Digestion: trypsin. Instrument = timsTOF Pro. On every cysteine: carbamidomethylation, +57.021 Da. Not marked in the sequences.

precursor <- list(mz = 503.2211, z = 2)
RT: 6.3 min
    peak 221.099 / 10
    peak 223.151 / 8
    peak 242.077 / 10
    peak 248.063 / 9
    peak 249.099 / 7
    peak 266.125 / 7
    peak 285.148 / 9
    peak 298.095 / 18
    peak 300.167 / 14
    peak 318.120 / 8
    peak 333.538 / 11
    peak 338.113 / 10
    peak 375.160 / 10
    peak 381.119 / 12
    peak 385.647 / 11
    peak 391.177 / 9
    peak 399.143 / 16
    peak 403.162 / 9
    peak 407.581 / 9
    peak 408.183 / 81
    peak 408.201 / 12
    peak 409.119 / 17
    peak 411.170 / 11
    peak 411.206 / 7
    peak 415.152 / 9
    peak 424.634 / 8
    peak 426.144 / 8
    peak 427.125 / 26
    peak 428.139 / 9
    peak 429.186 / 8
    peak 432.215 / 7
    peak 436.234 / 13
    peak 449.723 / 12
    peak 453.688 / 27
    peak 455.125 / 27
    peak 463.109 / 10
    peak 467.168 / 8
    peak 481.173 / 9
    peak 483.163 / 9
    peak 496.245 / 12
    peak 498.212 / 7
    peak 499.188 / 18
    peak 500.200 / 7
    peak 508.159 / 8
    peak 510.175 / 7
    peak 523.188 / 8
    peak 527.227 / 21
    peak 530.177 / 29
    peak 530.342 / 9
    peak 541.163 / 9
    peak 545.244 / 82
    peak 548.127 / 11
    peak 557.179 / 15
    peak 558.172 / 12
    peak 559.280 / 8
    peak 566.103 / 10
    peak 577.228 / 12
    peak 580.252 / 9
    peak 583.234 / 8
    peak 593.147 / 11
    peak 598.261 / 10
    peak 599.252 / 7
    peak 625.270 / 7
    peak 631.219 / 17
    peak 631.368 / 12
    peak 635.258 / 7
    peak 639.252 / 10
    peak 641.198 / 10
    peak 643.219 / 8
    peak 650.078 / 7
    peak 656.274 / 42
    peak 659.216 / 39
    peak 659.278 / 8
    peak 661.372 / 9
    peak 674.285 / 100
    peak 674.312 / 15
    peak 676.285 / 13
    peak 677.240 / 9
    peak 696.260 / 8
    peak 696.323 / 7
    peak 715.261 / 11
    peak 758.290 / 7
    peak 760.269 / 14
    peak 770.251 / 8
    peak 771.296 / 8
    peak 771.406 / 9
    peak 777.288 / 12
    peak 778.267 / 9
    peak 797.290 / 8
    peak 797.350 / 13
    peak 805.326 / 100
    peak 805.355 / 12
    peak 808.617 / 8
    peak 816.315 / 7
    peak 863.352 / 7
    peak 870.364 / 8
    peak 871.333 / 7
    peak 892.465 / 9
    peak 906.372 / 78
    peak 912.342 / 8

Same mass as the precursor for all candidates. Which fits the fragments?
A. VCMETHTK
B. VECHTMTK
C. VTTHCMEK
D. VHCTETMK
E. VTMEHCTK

(E)

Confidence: almost certain
Annotation: 408.183 y3 +CTK | 545.244 y4 +H | 674.285 y5 +E | 805.326 y6 +M | 403.162 y6 2+ | 906.372 y7 +T | 453.688 y7 2+ | 598.261 b5 | 758.290 b6 +C | 656.274 y5-H2O | 580.252 b5-H2O | 399.143 int(HCT) | 558.172 int(MEHC)